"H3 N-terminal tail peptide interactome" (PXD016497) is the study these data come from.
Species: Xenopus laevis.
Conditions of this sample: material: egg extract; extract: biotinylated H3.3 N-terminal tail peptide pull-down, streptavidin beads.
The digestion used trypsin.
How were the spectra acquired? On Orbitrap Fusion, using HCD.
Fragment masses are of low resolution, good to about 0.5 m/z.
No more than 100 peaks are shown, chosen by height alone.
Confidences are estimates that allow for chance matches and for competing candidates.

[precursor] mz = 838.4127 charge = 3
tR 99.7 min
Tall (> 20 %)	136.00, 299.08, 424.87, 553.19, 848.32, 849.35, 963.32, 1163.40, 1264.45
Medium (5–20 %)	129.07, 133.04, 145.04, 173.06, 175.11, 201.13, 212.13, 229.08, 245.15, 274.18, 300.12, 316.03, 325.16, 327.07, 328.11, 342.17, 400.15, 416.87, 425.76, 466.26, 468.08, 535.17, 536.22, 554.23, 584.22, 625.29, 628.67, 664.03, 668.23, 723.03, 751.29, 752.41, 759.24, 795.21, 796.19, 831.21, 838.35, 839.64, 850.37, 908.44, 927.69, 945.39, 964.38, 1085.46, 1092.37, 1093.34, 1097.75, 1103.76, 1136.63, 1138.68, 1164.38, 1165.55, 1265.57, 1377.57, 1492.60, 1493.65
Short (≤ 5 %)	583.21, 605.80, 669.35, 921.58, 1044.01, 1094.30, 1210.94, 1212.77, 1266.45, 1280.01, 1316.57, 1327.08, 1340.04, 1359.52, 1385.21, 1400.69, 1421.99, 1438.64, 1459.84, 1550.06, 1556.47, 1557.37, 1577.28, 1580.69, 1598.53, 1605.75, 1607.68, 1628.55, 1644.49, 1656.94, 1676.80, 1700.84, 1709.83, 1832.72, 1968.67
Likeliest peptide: YYVSAPNILDITAEDPSENFVR
Reliability: almost certain
PTMs: none
Molecular formula: C113H169N27O38
Precursor mass error: +1.6 ppm
Intensity explained: 56%
Bonds covered: 15 of 21
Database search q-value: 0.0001
From protein: Histone acetyltransferase type B catalytic subunit (hat1.L, Q641D5)
Measured neutral mass: 2512.216 Da
Ion assignments: 175.11 y1; 274.18 y2; 535.17 y4; 751.29 y6; 848.32 y7; 424.87 y7 2+; 963.32 y8; 1092.37 y9; 1163.40 y10; 1264.45 y11; 1377.57 y12; 1492.60 y13; 1605.75 y14; 327.07 b2; 584.22 b5; 795.21 b7; 908.44 b8; 625.29 b11 2+; 831.21 y7-NH3; 945.39 y8-H2O; 1359.52 y12-H2O; 299.08 a2; 136.00 immonium Y; 752.41 y6 iso1; 849.35 y7 iso1; 964.38 y8 iso1; 1093.34 y9 iso1; 1164.38 y10 iso1; 1265.57 y11 iso1; 1493.65 y13 iso1